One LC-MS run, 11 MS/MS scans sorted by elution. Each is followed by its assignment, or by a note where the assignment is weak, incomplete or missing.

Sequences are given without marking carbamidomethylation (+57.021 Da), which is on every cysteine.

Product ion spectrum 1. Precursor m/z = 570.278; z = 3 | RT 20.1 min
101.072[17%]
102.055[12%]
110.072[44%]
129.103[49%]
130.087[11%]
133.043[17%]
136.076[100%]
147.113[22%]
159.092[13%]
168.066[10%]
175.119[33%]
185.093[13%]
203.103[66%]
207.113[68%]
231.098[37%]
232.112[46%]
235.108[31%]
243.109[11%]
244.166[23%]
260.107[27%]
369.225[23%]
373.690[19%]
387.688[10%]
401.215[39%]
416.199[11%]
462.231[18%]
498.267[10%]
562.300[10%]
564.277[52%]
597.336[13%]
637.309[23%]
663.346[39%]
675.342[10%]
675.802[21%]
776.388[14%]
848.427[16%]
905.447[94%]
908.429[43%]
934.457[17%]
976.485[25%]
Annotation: none made
Ranking: not identified
Observed mass: 1707.812 Da

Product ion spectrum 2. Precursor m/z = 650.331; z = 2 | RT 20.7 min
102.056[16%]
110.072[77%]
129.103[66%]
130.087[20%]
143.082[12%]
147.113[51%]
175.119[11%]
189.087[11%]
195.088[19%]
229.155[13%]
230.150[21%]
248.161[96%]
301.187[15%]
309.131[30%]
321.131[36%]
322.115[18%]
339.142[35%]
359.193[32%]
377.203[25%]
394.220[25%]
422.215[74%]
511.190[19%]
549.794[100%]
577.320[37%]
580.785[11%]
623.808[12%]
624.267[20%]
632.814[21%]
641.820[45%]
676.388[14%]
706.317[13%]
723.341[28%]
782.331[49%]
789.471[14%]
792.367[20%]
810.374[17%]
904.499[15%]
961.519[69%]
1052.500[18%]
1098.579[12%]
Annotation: none made
Ranking: no reliable match
Observed mass: 1298.647 Da

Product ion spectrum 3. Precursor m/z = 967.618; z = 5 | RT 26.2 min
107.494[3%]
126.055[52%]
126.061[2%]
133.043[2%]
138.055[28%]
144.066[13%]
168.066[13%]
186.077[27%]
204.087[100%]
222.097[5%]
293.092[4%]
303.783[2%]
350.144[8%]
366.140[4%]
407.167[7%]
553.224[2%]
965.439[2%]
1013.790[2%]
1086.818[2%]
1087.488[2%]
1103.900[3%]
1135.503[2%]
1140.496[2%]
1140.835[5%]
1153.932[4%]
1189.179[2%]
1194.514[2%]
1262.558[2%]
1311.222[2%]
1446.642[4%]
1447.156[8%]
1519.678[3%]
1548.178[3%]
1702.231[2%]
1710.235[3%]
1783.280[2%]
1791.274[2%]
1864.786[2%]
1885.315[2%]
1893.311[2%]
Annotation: none made
Ranking: not identified
Observed mass: 4833.054 Da

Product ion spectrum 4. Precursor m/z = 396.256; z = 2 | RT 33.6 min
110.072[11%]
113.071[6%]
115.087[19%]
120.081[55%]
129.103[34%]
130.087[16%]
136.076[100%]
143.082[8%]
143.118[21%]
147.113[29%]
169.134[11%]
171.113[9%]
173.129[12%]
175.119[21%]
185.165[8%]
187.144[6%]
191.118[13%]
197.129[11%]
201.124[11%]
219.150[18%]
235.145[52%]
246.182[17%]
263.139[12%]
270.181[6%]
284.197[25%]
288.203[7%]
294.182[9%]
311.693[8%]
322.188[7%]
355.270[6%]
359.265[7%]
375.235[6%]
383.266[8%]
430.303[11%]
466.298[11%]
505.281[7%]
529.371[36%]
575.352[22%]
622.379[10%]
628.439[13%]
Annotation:
136.076	imm(Y)
235.145	a2
529.371	y5
129.103	y1-18
147.113	y1
284.197	internal VAL
143.118	internal VA-28
246.182	y2
130.087	y1-17
628.439	y6
263.139	b2
430.303	y4
171.113	internal VA
383.266	internal VVAL
359.265	y3
270.181	internal VVA
Ranking:
1) YVVALVK, probability 0.98
Observed mass: 790.497 Da

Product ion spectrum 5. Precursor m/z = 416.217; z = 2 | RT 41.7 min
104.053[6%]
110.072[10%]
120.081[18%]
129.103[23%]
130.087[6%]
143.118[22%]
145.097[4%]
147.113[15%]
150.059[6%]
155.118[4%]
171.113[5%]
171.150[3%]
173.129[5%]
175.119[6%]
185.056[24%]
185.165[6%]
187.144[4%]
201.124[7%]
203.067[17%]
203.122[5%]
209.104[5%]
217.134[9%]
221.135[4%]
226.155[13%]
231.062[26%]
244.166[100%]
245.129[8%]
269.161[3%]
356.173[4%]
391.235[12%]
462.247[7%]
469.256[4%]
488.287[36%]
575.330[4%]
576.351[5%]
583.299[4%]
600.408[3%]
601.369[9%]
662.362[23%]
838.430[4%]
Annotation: none made
Ranking: none found
Observed mass: 830.419 Da

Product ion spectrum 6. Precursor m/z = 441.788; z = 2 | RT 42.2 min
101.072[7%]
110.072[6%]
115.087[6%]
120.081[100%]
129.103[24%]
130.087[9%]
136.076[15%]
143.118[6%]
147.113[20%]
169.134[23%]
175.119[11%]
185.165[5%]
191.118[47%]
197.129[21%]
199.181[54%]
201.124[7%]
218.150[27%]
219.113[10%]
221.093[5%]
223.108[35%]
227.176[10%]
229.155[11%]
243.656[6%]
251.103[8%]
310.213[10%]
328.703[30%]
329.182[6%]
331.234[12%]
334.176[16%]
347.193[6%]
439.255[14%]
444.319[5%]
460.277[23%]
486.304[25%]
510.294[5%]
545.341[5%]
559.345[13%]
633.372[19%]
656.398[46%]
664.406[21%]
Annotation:
199.181	a2
656.398	y6
328.703	y6^2
218.150	y2
129.103	y1-18
460.277	y4
147.113	y1
439.255	internal PVLE
559.345	y5
227.176	b2
310.213	internal IPV
130.087	y1-17
201.124	y2-17
347.193	y3
329.182	y3-18
510.294	internal PVLEA
Ranking:
1) LIPVLEAK, probability 0.98
Observed mass: 881.561 Da

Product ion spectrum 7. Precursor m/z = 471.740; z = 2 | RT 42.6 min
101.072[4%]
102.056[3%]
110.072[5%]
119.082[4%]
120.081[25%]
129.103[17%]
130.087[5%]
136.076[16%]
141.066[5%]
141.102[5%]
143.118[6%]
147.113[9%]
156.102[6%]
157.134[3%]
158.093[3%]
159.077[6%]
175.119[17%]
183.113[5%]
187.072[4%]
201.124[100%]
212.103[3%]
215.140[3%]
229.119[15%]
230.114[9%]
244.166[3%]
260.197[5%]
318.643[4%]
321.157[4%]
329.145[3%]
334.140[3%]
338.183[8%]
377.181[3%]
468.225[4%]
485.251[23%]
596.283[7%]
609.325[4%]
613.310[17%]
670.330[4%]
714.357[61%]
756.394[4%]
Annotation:
201.124	a2
714.357	y5
120.081	imm(F)
485.251	y3
175.119	y1
613.310	y4
136.076	imm(Y)
229.119	b2
230.114	internal TQ
338.183	y2
596.283	y4-17
468.225	y3-17
321.157	y2-17
101.072	imm(Q)
212.103	internal TQ-18
377.181	internal TQF
215.140	internal IT
158.093	y1-17
Ranking:
1) DITQFYR, probability 0.95
Observed mass: 941.465 Da

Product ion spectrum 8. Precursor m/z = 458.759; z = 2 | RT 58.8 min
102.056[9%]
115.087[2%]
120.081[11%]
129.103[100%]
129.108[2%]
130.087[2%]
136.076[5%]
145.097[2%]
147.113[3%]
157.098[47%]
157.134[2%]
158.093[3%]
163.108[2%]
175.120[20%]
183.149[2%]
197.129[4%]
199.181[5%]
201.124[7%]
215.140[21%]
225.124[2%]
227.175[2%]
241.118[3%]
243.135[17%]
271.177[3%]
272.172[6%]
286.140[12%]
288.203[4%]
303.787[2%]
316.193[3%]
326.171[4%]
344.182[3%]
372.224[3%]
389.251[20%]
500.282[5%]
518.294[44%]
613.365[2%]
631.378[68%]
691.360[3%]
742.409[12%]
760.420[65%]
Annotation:
631.378	y5
518.294	y4
389.251	y3
175.120	y1
286.140	b3
102.056	imm(E)
500.282	y4-18
326.171	internal LET-18
288.203	y2
372.224	y3-17
158.093	y1-17
344.182	internal LET
271.177	y2-17
316.193	y5^2
613.365	y5-18
Ranking:
1) IGDLETLR, probability 0.95
Observed mass: 915.503 Da

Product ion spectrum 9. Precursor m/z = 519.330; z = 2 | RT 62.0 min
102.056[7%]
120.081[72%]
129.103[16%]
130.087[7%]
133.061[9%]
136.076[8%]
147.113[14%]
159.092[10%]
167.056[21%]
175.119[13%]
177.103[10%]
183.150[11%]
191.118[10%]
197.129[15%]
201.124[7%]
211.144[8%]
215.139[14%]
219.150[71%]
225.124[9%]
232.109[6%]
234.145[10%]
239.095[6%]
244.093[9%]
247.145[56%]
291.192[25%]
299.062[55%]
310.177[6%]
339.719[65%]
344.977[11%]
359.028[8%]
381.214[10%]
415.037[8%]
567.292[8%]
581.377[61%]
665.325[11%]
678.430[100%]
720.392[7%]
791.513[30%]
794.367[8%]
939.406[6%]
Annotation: none made
Ranking: unidentified
Observed mass: 1036.645 Da

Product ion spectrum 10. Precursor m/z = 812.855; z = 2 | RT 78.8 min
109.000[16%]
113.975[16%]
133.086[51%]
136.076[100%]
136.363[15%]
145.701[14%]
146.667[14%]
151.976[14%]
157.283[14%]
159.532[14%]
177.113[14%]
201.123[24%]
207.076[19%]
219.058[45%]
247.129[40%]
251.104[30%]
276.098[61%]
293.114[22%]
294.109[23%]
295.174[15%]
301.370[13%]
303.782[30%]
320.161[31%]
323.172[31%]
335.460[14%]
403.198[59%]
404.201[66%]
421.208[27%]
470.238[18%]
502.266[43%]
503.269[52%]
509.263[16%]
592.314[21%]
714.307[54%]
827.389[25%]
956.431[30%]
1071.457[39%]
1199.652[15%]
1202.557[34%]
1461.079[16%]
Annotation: none made
Ranking: unidentified
Observed mass: 1623.695 Da

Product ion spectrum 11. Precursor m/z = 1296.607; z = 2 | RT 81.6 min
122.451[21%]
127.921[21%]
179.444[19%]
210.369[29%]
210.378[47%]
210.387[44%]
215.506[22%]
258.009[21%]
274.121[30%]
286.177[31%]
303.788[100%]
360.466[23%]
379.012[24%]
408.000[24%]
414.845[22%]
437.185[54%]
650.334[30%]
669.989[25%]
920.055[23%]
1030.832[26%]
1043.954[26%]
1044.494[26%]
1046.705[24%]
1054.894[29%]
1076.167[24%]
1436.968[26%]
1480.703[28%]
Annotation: none made
Ranking: no peptide assigned
Observed mass: 2591.199 Da

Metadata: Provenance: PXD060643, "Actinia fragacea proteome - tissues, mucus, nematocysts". Organism: Actinia fragacea. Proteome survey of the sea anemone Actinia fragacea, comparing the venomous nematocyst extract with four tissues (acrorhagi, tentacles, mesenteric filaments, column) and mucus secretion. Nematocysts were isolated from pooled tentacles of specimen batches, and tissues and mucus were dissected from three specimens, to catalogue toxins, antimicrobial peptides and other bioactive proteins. Experimental condition: extract: SDT buffer protein extract, trypsin digest. Peptides were generated by digestion with trypsin. Instrument and fragmentation method: Q Exactive HF, HCD.